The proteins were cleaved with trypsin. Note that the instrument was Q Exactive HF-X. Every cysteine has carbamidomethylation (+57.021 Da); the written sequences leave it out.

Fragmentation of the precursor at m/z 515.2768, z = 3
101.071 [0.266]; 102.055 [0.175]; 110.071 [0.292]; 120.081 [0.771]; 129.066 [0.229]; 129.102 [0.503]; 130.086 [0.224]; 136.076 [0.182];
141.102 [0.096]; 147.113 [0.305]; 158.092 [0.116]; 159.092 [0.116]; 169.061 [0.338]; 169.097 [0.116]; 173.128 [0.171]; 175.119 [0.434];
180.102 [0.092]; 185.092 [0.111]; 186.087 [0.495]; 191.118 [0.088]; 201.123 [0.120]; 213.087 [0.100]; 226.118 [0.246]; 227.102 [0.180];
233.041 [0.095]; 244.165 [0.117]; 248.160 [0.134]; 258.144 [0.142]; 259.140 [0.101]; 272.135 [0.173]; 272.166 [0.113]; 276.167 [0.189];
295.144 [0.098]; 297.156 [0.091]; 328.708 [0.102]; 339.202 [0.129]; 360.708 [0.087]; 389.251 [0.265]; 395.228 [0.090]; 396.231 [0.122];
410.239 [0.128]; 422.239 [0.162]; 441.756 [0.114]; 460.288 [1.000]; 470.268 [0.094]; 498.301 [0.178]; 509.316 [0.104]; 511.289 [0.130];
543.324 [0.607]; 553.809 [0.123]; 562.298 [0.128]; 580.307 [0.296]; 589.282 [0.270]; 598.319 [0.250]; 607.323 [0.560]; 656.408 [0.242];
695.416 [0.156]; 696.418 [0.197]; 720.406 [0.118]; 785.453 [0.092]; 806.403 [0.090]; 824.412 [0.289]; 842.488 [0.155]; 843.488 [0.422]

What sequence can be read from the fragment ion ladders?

Since the precursor at m/z 515.2768 has charge 3+, its neutral mass is 1542.809 Da.

Reading the y ions from the C-terminus, with water plus a proton (19.018) as the start:
y1 175.119: +156.101 = R
y2 276.167: +101.048 = T
y3 389.251: +113.084 = L/I
y4 460.288: +71.037 = A
y5 607.323: +147.035 = M(+15.99)
y6 720.406: +113.083 = L/I
Mass difference, last y ion to MH+: 823.41 = an unread stretch

Here is the b series, read from the N-terminus and starting from a proton (1.007):
b2 169.097: +168.090 = a gap that could be A + P
b3 297.156: +128.059 = Q
b4 410.239: +113.083 = L/I
b5 511.289: +101.050 = T
b6 598.319: +87.030 = S
b8 824.412: +226.093 = a gap that could be E + P

Combined: <gap 168.090>QLTS<gap 226.093>LM(ox)ALTR. These steps give only the mass of each gap. I and L are not distinguished.

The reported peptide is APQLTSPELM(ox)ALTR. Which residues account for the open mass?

168.090: AP, 168.090 by calculation
226.093: PE, 226.095 by calculation
Its calculated mass is 1542.808 Da, and the precursor gives 1542.809.

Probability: 0.99
Peak assignments: y1 175.12, y2 276.17, y3 389.25, y4 460.29, y5 607.32, y6 720.41, y6(2+) 360.71, b2 169.10, b3 297.16, b4 410.24, b5 511.29, b6 598.32, b8 824.41, y1-17 158.09, y2-17 259.14, y5-64 543.32, y6-64 656.41, y6-64(2+) 328.71, y7-64 785.45, b6-18 580.31, b8-18 806.40, a2 141.10, int PQL 339.20, immonium Q 101.07, immonium E 102.06